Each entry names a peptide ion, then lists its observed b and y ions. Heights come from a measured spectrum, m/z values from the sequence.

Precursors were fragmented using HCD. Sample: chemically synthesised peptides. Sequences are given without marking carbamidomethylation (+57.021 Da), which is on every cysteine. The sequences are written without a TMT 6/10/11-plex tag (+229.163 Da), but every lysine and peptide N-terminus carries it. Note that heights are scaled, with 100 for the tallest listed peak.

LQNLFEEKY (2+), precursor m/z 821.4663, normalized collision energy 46
• (343.2543,88.0) = b1
• (471.3128,80.0) = b2
• (539.3391,31.0) = y2
• (585.3558,100.0) = b3
• (668.3817,16.0) = y3
• (698.4398,35.0) = b4
• (797.4243,10.0) = y4
• (845.5082,14.0) = b5
• (944.4927,9.0) = y5
• (974.5508,11.0) = b6
• (1057.5768,3.0) = y6
• (1103.5934,4.0) = b7

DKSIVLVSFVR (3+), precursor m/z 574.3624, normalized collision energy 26
• (175.1190,79.0) = y1
• (345.1971,25.0) = b1
• (351.7312,30.0) = b2^2
• (395.2472,20.0) = b3^2
• (451.7892,100.0) = b4^2
• (501.3234,85.0) = b5^2
• (508.2878,18.0) = y4
• (557.8654,57.0) = b6^2
• (607.3997,64.0) = b7^2
• (650.9156,59.0) = b8^2
• (688.9450,47.0) = y10^2
• (720.4403,38.0) = y6
• (724.4499,42.0) = b9^2
• (773.9841,54.0) = b10^2
• (819.5087,45.0) = y7
• (1019.6248,10.0) = y9

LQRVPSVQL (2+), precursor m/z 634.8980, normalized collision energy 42
• (132.1019,36.8) = y1
• (260.1605,35.1) = y2
• (343.2543,89.4) = b1
• (359.2289,7.0) = y3
• (363.7448,19.3) = b4^2
• (412.2712,17.5) = b5^2
• (455.7872,100.0) = b6^2
• (471.3128,54.4) = b2
• (505.3214,35.1) = b7^2
• (543.3137,36.8) = y5
• (569.3507,49.1) = b8^2
• (627.4139,35.1) = b3
• (642.3821,5.3) = y6
• (726.4824,8.8) = b4
• (798.4832,7.0) = y7
• (910.5671,21.0) = b6
• (926.5418,19.3) = y8
• (1009.6356,12.3) = b7
• (1137.6942,1.8) = b8

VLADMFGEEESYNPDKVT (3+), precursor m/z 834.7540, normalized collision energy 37
• (219.1339,2.0) = y2
• (329.2386,16.0) = b1
• (394.7394,13.0) = y5^2
• (442.3227,16.0) = b2
• (451.7609,2.0) = y6^2
• (513.3598,15.0) = b3
• (576.3918,37.0) = y3
• (628.3867,78.0) = b4
• (691.4188,9.0) = y4
• (759.4272,92.0) = b5
• (788.4716,100.0) = y5
• (902.5145,24.0) = y6
• (906.4957,55.0) = b6
• (963.5171,34.0) = b7
• (1065.5778,10.0) = y7
• (1092.5597,32.0) = b8
• (1152.6099,7.0) = y8
• (1221.6023,12.0) = b9
• (1281.6525,2.0) = y9
• (1350.6449,6.0) = b10
• (1437.6769,3.0) = b11

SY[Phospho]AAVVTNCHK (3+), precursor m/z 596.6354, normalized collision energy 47
• (257.1710,16.0) = y2^2
• (317.2022,11.0) = b1
• (337.1863,3.0) = y3^2
• (376.2757,75.0) = y1
• (394.2078,2.0) = y4^2
• (513.3347,27.0) = y2
• (560.2319,19.0) = b2
• (631.2690,58.0) = b3
• (673.3653,11.0) = y3
• (702.3062,100.0) = b4
• (787.4082,6.0) = y4
• (801.3745,37.0) = b5
• (888.4559,5.0) = y5
• (900.4429,5.0) = b6

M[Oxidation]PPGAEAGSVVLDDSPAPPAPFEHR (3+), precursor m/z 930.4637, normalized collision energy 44
• (175.1190,68.0) = y1
• (312.1779,80.0) = y2
• (343.1745,24.0) = y5^2
• (377.2056,100.0) = b1
• (378.6930,3.0) = y6^2
• (427.2194,10.0) = y7^2
• (441.2205,14.0) = y3
• (474.2584,11.0) = b2
• (475.7458,15.0) = y8^2
• (588.2889,13.0) = y4
• (628.3326,61.0) = b4
• (685.3416,71.0) = y5
• (699.3697,79.0) = b5
• (756.3787,25.0) = y6
• (828.4123,84.0) = b6
• (853.4315,65.0) = y7
• (899.4494,12.0) = b7
• (950.4843,60.0) = y8
• (956.4709,12.0) = b8
• (1021.5214,12.0) = y9
• (1043.5029,16.0) = b9
• (1118.5741,33.0) = y10
• (1142.5713,7.0) = b10
• (1205.6062,20.0) = y11
• (1320.6332,5.0) = y12
• (1435.6600,3.0) = y13